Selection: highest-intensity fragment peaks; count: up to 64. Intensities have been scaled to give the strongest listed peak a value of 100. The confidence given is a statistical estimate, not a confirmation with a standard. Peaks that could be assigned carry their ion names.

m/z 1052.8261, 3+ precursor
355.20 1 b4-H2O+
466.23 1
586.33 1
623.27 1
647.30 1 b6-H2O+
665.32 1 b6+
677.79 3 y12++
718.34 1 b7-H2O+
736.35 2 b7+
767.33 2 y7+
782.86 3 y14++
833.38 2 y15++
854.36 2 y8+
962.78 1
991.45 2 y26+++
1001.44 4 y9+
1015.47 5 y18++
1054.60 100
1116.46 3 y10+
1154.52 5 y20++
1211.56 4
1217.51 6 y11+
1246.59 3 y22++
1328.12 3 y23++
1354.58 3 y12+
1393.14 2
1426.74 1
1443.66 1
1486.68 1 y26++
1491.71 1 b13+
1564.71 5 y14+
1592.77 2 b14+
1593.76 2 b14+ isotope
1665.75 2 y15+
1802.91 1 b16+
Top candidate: LASTEYAIYDHNITPLHTDFSGSSTERM, 99%
Mods: none
Elemental formula: C137H206N36O48S
Calculated monoisotopic mass: 3155.4506 Da
Cleavages seen: 14 of 27
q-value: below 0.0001
Taxon: Mus musculus
Neutral mass: 3155.456 Da

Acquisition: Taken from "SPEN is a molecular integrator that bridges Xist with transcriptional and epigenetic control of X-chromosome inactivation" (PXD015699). The origin of the sample is Mus musculus. The sample: material: nuclear extract; extract: GFP-trap immunoprecipitate. Peptides were generated by digestion with trypsin. MS instrument: Q Exactive HF-X | fragmentation: HCD.